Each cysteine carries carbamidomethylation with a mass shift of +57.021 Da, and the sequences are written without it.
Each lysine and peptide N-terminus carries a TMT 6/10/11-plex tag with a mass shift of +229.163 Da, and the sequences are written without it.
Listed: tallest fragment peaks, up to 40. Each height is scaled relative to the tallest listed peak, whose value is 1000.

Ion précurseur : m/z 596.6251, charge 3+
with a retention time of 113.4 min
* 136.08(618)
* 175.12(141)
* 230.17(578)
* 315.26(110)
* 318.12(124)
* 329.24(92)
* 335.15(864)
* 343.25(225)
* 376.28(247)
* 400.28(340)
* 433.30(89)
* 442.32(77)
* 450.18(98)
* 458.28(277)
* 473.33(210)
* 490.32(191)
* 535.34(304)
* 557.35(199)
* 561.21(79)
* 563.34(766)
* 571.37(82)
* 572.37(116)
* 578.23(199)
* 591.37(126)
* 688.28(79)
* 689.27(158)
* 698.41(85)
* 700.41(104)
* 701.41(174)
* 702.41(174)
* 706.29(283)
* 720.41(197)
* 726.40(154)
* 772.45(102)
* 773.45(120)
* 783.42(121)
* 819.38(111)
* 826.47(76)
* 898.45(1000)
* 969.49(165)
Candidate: LGYYGDALQQDCR
Probability: 0.99
Formula: C74[13C]4H119N20[15N]O25S
Precursor mass error: +1.3 ppm
Backbone bonds with an ion: 12 of 12
Measured neutral mass: 1786.853 Da
Order not fixed by the main ion series: none
Peaks accounted for: 175.12 = y1 | 335.15 = y2 | 450.18 = y3 | 578.23 = y4 | 706.29 = y5 | 819.38 = y6 | 343.25 = b1 | 400.28 = b2 | 563.34 = b3 | 726.40 = b4 | 783.42 = b5 | 898.45 = b6 | 969.49 = b7 | 318.12 = y2-NH3 | 561.21 = y4-NH3 | 688.28 = y5-H2O | 689.27 = y5-NH3 | 315.26 = a1 | 535.34 = a3 | 698.41 = a4 | 136.08 = imm(Y) | 230.17 = whole tag

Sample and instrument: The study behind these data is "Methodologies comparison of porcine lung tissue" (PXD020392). The sample material stems from Sus scrofa domesticus. Sample details: material: lung tissue; tmt mix: control and hydrogen sulfide inhalation lung samples; fraction: fraction 4. Digestion protease: trypsin. Peptides were fragmented with HCD and the spectra were recorded on Orbitrap Fusion Lumos.